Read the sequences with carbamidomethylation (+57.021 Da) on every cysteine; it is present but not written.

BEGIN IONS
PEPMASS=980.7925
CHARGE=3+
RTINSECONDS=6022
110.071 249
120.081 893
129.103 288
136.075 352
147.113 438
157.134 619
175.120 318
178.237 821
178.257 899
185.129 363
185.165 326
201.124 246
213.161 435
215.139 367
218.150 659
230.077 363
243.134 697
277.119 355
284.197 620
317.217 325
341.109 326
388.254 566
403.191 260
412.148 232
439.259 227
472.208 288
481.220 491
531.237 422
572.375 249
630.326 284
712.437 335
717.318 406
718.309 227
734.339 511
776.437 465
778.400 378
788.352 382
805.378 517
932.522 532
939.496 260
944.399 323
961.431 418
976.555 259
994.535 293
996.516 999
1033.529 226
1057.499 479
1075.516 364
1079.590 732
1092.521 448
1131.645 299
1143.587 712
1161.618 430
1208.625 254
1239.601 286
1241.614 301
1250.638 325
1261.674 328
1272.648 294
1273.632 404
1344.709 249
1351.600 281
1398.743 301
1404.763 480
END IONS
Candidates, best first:
1) QGHGPAWASSLFEDNAEFGYGM[Oxidation]ALAVAK - 99%
Chemical formula: C132H190N34O41S
Precursor error: +0.3 ppm
Matched intensity: 60%
Bonds covered: 14 of 27
Measured neutral mass: 2939.356 Da
Fragment annotation: 147.11 [y(1)], 218.15 [y(2)], 317.22 [y(3)], 388.25 [y(4)], 572.38 [y(6)], 776.44 [y(8)], 939.50 [y(9)], 996.52 [y(10)], 1143.59 [y(11)], 1272.65 [y(12)], 734.34 [b(7)], 805.38 [b(8)], 403.19 [b(8)^2+], 1092.52 [b(11)], 1239.60 [b(12)], 129.10 [y(1)-H2O], 201.12 [y(2)-NH3], 712.44 [y(8)-CH4SO], 932.52 [y(10)-CH4SO], 1079.59 [y(11)-CH4SO], 1208.63 [y(12)-CH4SO], 531.24 [b(6)-NH3], 717.32 [b(7)-NH3], 788.35 [b(8)-NH3], 961.43 [b(10)-H2O], 481.22 [b(10)-H2O^2+], 1075.52 [b(11)-NH3], 1351.60 [b(13)-NH3], 157.13 [AL-CO internal], 185.13 [AL internal], 230.08 [DN internal], 277.12 [FE internal], 284.20 [LAV internal], 110.07 [H immonium], 120.08 [F immonium], 136.08 [Y immonium]

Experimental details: This one is from Moorella thermoacetica ATCC 39073. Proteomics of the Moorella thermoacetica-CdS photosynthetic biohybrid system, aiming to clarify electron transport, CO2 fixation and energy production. Sample details: strain: ATCC 39073. Proteolysis was carried out with trypsin. The instrument was Orbitrap Fusion Lumos, and the fragmentation method was HCD.